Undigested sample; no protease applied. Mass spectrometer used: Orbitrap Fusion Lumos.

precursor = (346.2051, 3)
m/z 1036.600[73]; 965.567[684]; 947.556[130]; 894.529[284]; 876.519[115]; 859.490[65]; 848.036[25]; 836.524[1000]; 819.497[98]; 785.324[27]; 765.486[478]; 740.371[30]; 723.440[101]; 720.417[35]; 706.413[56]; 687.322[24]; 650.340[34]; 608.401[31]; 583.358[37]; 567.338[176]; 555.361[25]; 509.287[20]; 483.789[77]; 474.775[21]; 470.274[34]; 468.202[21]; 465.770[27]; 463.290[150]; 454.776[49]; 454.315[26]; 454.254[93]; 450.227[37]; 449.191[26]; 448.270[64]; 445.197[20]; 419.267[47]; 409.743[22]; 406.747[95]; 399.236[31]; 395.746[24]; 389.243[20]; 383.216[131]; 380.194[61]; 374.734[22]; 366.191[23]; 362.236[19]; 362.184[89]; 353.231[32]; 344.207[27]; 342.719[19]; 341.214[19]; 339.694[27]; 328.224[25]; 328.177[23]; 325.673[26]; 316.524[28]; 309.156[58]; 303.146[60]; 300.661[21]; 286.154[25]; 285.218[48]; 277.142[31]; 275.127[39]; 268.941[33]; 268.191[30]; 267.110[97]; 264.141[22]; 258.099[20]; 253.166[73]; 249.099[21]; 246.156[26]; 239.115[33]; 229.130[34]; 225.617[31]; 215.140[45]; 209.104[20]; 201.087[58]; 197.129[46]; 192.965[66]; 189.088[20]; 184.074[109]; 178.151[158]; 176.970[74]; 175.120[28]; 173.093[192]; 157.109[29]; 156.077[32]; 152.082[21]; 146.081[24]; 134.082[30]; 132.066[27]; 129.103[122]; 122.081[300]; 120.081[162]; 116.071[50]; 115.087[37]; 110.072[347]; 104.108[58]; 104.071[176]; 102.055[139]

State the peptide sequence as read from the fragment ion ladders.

In neutral form, the 3+ precursor at m/z 346.2051 has a mass of 1035.593 Da.

y series, read from the C-terminus, starting from water plus a proton (19.018):
y2 246.156: +227.138 = a mass that would fit A + R, or L/I + N, or Q + V
y3 383.216: +137.060 = H
y4 454.254: +71.038 = A
y5 567.338: +113.084 = L/I
y6 723.440: +156.102 = R
y7 836.524: +113.084 = L/I
y8 965.567: +129.043 = E
MH+ exceeds the last y ion by 71.03, corresponding to A

b ladder, read from the N-terminal end, beginning with a proton (1.007):
b2 201.087: +200.080 = a mass that would fit A + E, or C + P
b4 470.274: +269.187 = a mass that would fit L/I + R
b5 583.358: +113.084 = L/I
b? 947.556: +364.198 = an unassigned stretch
From: last b ion; to: whole peptide (MH+ - H2O); difference: 71.03 = A

Across the two ladders, b 947.556 to the complement of y 246.156: 156.10 = R

The peptide in the match is AELRLAHRA, at 1035.594 Da by calculation. The masses do not tell L from I, so that choice is not read from the ladders.

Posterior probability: 99%
Identified fragments: 102.055 imm(E) | 110.072 imm(H) | 173.093 a2 | 201.087 b2 | 209.104 internal AH | 229.130 y2-NH3 | 246.156 y2 | 366.191 y3-NH3 | 383.216 y3 | 399.236 internal ELR | 454.254 y4 | 454.315 internal LRLA | 465.770 b8-NH3 2+ | 470.274 b4 | 474.775 y8-NH3 2+ | 555.361 a5 | 567.338 y5 | 583.358 b5 | 706.413 y6-NH3 | 723.440 y6 | 819.497 y7-NH3 | 836.524 y7 | 947.556 b8 | 965.567 y8 | 1036.600 prec